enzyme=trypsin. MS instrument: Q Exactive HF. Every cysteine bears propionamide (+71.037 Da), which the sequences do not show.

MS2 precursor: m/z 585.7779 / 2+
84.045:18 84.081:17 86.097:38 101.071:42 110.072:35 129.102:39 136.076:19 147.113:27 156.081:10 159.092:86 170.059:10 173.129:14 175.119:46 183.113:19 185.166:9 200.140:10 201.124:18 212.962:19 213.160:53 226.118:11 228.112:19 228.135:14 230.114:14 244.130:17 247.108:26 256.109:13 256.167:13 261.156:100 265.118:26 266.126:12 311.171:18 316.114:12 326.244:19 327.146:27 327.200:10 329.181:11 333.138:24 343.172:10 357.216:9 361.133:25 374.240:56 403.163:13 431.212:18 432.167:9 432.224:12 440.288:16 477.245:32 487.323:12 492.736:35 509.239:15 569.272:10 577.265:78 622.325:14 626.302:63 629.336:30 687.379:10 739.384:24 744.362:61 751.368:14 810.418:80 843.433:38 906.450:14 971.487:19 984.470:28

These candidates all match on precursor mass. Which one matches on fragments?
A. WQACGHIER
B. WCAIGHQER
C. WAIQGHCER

B
b and y ions that find a matching peak: 3 for A, 10 for B and 3 for C.

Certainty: 0.99
What each peak is: immonium E-H2O 84.045, immonium L/I 86.097, immonium Q 101.071, immonium H 110.072, immonium W 159.092, y1 175.119, a2 333.138, b2 361.133, b3 432.167, y3 432.224, y8^2+ 492.736, y4 569.272, precursor-NH3^2+ 577.265, y5 626.302, y6 739.384, y7 810.418, y8 984.470